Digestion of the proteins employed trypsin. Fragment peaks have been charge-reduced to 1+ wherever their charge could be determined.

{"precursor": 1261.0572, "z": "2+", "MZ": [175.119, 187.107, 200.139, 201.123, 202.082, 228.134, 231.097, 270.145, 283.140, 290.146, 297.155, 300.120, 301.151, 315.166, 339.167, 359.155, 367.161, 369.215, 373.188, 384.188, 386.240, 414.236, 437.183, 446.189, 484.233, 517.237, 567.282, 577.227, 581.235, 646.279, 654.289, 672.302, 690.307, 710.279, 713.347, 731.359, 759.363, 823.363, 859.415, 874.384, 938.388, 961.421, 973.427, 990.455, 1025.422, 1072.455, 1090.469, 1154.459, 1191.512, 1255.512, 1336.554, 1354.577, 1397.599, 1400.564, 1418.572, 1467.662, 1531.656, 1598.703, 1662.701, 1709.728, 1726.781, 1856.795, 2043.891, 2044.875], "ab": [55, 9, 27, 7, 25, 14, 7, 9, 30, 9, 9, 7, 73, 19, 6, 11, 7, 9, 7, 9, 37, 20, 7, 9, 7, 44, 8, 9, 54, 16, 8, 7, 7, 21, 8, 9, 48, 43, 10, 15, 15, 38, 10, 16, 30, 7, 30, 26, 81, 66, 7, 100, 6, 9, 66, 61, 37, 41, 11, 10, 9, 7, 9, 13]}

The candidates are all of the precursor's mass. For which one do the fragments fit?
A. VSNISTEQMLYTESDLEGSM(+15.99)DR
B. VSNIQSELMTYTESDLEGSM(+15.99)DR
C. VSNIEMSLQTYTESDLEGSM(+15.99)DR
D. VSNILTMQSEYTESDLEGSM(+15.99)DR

The answer is VSNISTEQMLYTESDLEGSM(+15.99)DR, option A. Matches among the b and y ions: 19 for A, 14 for B, 14 for C and 14 for D.

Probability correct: 99%
Ion assignments: y12-CH4SO 1354.577; y11-CH4SO 1191.512; b3 301.151; y11 1255.512; y12 1418.572; y13-CH4SO 1467.662; y1 175.119; y5 581.235; y7-CH4SO 759.363; y5-CH4SO 517.237; y7 823.363; y14-CH4SO 1598.703; y9-CH4SO 961.421; a4 386.240; y13 1531.656; y9 1025.422; y10-CH4SO 1090.469; b3-H2O 283.140; NI-CO internal 200.139; y10 1154.459; SN internal 202.082; y6 710.279; b4 414.236; SNI internal 315.166; y6-CH4SO 646.279; b9 990.455; y8 938.388; NI internal 228.134; y14 1662.701; TEQ internal 359.155; b9-NH3 973.427; b8 859.415; SNI-H2O internal 297.155; b7 731.359; y2 290.146; y18-CH4SO 2043.891; y12-H2O 1400.564; STEQ internal 446.189; b2 187.107; b7-H2O 713.347; TE internal 231.097; y3 437.183; QML internal 373.188; IS internal 201.123